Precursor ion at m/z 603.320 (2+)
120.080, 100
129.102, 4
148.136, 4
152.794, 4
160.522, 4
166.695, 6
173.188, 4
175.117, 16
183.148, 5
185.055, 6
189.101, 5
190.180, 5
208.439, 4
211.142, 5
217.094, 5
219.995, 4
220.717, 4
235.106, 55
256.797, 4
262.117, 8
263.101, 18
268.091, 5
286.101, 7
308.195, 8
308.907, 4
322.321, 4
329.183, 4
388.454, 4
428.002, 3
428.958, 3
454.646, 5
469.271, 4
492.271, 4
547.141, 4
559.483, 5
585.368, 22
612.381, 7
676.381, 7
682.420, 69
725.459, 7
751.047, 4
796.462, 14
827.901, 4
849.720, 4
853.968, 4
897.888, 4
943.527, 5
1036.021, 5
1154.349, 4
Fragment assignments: Imm-F at 120.080, y1 at 175.117, internal PI-CO at 183.148, internal PI at 211.142, a2 at 235.106, internal FN at 262.117, b2 at 263.101, internal PPI at 308.195, y5 at 585.368, y6 at 682.420, y7 at 796.462, y8 at 943.527
Top candidate: N[Deamidated]FFNPPIISR (prob. 0.99)
Formula: C57H84N14O15
Bonds covered: 5 of 9
Protein match: Coagulation factor V (F5, P12259)
Organism: Homo sapiens
Neutral mass: 1204.625 Da
Order not shown by the fragments: N1-F2, P6-S9

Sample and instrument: Derived from Homo sapiens. Sample details: clinical group: histologically normal; time: adult; material: platelets; extract: basic reversed-phase peptide fractionation; method: basic reversed-phase fractionation, LTQ Orbitrap Velos; fraction: 15. The digestion used trypsin. Spectra were acquired by HCD fragmentation.